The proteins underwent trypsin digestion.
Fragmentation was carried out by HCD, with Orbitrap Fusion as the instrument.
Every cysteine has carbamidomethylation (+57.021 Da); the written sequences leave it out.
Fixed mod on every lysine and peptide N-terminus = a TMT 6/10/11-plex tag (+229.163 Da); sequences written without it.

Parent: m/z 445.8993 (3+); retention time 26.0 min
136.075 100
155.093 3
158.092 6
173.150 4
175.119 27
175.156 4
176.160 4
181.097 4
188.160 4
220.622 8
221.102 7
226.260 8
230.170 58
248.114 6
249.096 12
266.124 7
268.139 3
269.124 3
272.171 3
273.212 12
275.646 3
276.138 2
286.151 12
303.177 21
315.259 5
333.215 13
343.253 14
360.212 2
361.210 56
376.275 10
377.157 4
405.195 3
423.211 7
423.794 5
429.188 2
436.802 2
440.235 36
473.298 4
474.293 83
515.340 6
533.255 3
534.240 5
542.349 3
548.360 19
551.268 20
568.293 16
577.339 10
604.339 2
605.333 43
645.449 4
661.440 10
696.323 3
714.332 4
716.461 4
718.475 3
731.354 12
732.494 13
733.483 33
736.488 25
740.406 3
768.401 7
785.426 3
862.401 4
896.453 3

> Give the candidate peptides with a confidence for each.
{"MLMYQHQR": 0.99}

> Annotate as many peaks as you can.
136.075 -> imm Y, 158.092 -> y1-NH3, 175.119 -> y1, 220.622 -> y3^2+, 230.170 -> whole tag, 266.124 -> int(QH), 276.138 -> y4-NH3^2+, 286.151 -> y2-NH3, 303.177 -> y2, 333.215 -> a1, 361.210 -> b1, 423.211 -> y3-NH3, 429.188 -> int(YQH), 440.235 -> y3, 474.293 -> b2, 551.268 -> y4-NH3, 568.293 -> y4, 577.339 -> a3, 605.333 -> b3, 714.332 -> y5-NH3, 731.354 -> y5, 740.406 -> a4, 768.401 -> b4, 862.401 -> y6, 896.453 -> b5

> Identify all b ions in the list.
b1, b2, b3, b4 and b5.

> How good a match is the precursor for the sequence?
From the calculated m/z, 445.9003, an error of -2.2 ppm follows.